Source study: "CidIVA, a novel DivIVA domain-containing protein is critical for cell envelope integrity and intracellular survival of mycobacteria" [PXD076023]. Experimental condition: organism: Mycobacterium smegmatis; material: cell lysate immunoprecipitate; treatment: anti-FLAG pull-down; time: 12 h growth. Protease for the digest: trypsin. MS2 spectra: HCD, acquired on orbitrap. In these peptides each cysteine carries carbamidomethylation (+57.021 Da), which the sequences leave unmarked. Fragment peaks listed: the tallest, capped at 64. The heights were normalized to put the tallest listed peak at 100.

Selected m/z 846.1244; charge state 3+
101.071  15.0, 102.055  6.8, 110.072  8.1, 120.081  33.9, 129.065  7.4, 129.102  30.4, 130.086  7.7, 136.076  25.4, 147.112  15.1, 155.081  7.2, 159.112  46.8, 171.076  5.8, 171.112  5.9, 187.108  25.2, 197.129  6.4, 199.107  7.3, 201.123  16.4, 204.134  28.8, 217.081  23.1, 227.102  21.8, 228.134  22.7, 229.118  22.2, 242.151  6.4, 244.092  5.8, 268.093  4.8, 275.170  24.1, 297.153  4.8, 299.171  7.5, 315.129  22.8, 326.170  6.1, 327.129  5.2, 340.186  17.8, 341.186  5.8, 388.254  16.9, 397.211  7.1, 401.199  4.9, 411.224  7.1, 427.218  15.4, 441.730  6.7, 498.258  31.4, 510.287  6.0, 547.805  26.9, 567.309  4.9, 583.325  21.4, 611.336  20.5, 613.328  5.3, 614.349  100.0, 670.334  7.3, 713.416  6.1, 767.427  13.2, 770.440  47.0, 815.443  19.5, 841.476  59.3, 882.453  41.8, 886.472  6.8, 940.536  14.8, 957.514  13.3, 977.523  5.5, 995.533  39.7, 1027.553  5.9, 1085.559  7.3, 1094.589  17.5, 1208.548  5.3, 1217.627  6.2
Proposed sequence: TPVEAIGVDLVAGADTSVAGVPELAGK (0.99)
Mods: none
Elemental formula: C111H186N28O39
Precursor mass error: +3.2 ppm
Matched intensity: 72%
Bonds covered: 16 of 26
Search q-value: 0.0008
Observed mass: 2535.351 Da
Order not shown by the fragments: T1-P2, V3-E4, G7-V8, V11-S17, P22-E23
Explained peaks:
101.071  15.0 <internal-AG-CO>, 102.055  6.8 <immonium E>, 110.072  8.1 <unknown>, 120.081  33.9 <unknown>, 129.065  7.4 <internal-AG>, 129.102  30.4 <y1-H2O>, 130.086  7.7 <y1-NH3>, 136.076  25.4 <unknown>, 147.112  15.1 <y1>, 155.081  7.2 <unknown>, 159.112  46.8 <unknown>, 171.076  5.8 <unknown>, 171.112  5.9 <a2>, 187.108  25.2 <y2-NH3>, 197.129  6.4 <internal-PV>, 199.107  7.3 <b2>, 201.123  16.4 <internal-VE-CO>, 204.134  28.8 <y2>, 217.081  23.1 <internal-DT>, 227.102  21.8 <internal-PE>, 228.134  22.7 <internal-VAG>, 229.118  22.2 <internal-VE>, 242.151  6.4 <internal-AIG>, 244.092  5.8 <internal-GAD>, 268.093  4.8 <unknown>, 275.170  24.1 <y3>, 297.153  4.8 <unknown>, 299.171  7.5 <internal-VAGA>, 315.129  22.8 <internal-AGAD>, 326.170  6.1 <internal-PVE>, 327.129  5.2 <unknown>, 340.186  17.8 <internal-PEL>, 341.186  5.8 <unknown>, 388.254  16.9 <y4>, 397.211  7.1 <unknown>, 401.199  4.9 <unknown>, 411.224  7.1 <internal-PELA>, 427.218  15.4 <b4>, 441.730  6.7 <unknown>, 498.258  31.4 <b5>, 510.287  6.0 <internal-PVEAI>, 547.805  26.9 <unknown>, 567.309  4.9 <internal-PVEAIG>, 583.325  21.4 <unknown>, 611.336  20.5 <b6>, 613.328  5.3 <y13-H2O^2>, 614.349  100.0 <y6>, 670.334  7.3 <unknown>, 713.416  6.1 <y7>, 767.427  13.2 <b8>, 770.440  47.0 <y8>, 815.443  19.5 <unknown>, 841.476  59.3 <y9>, 882.453  41.8 <b9>, 886.472  6.8 <unknown>, 940.536  14.8 <y10>, 957.514  13.3 <unknown>, 977.523  5.5 <b10-H2O>, 995.533  39.7 <b10>, 1027.553  5.9 <unknown>, 1085.559  7.3 <unknown>, 1094.589  17.5 <unknown>, 1208.548  5.3 <unknown>, 1217.627  6.2 <unknown>